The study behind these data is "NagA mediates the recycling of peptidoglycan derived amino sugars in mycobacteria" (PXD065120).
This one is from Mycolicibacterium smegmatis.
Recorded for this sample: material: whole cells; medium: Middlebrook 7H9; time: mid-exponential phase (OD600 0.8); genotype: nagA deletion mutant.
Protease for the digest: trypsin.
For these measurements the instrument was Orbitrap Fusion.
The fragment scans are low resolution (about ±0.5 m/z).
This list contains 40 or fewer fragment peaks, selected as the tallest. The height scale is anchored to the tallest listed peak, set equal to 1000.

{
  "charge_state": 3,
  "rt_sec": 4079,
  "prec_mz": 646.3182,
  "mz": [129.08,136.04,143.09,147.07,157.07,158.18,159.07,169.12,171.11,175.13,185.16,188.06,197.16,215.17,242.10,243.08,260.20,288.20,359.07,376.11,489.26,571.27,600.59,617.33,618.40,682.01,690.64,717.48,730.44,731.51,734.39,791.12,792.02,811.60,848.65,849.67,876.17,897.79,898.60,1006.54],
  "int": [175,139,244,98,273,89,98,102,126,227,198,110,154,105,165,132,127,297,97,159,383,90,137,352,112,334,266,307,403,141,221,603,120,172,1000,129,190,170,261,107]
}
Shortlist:
1) AAVDFALERDDYGPELR | 99%
PTMs: none
Mass error: +0.1 ppm
Matched intensity: 45%
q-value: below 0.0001
Order not fixed by the main ion series: L7-D11, G13-E15
Identified fragments: y14++ = 848.65; y13++ = 791.12; y11++ = 682.01; y12++ = 717.48; y2 = 288.20; y1-H2O = 157.07; b2 = 143.09; y1 = 175.13; y6 = 734.39; b3 = 242.10; imm Y = 136.04; y5 = 571.27